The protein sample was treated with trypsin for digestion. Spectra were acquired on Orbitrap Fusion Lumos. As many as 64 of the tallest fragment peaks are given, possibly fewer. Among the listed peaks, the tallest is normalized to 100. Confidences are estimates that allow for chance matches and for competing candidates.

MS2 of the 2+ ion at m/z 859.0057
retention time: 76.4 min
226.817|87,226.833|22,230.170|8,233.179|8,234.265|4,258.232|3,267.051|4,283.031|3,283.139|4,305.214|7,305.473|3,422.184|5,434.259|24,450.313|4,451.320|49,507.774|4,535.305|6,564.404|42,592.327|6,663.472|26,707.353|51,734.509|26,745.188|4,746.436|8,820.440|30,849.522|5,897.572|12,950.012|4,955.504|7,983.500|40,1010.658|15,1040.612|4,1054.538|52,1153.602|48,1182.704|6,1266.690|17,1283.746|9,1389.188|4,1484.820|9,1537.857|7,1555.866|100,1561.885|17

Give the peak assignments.
y1 +K(+304.21) at 451.320, y2 +L at 564.404, y3 +V at 663.472, y4 +A at 734.509, y5 +Y at 897.572, y6 +L at 1010.658, y8 +GD at 1182.704, y9 +T at 1283.746, b1 +(+304.21)-Q(+0.98) at 434.259, b2 +T at 535.305, b3 +G at 592.327, b4 +D at 707.353, b5 +L at 820.440, b6 +Y at 983.500, b7 +A at 1054.538, b8 +V at 1153.602, b9 +L at 1266.690, a6 at 955.504, tag ion at 305.214

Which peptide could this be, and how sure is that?
(+304.21)-Q(+0.98)TGDLYAVLK(+304.21)
Conf.: confident, 99%

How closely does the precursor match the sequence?
Taking 859.0050 as the calculated m/z, the error equals +0.8 ppm.

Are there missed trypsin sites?
No.

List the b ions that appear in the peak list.
b1, b2, b3, b4, b5, b6, b7, b8 and b9.